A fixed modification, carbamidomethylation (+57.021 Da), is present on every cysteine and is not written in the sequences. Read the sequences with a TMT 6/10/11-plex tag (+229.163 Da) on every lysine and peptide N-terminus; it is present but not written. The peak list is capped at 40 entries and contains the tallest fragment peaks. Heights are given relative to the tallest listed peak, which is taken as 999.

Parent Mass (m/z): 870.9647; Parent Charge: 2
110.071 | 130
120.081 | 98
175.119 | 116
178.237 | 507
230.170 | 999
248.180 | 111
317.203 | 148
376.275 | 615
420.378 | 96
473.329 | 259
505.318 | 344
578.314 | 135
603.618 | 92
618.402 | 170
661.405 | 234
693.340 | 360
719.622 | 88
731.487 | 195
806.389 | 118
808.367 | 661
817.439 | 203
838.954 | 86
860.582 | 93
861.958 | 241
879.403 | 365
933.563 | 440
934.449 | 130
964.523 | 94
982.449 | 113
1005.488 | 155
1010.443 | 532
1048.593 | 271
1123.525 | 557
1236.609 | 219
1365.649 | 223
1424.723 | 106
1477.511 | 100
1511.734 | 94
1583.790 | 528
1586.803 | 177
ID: SFNDDAMLIEK
Confidence in the match: almost certain, 99%
Elemental formula: C71[13C]8H127N15[15N]2O24S
Error: -1.2 ppm
Share of listed intensity explained: 67%
Cleavages seen: 9 of 10
Order taken from the database: F2-N3
Peak identities: 376.275 = y1 +K, 505.318 = y2 +E, 618.402 = y3 +I, 731.487 = y4 +L, 933.563 = y6 +AM, 1048.593 = y7 +D, 1424.723 = y10 +FND, 317.203 = b1 +S, 578.314 = b3 +FN, 693.340 = b4 +D, 808.367 = b5 +D, 879.403 = b6 +A, 1010.443 = b7 +M, 1123.525 = b8 +L, 1236.609 = b9 +I, 1365.649 = b10 +E, 982.449 = a7, 861.958 = precursor-H2O²⁺, 120.081 = immonium F, 230.170 = cleaved tag

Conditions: Taxonomy: Felis catus. Conditions of this sample: material: kidney medulla. The digest was prepared with trypsin. Instrument for these spectra: Orbitrap Fusion Lumos.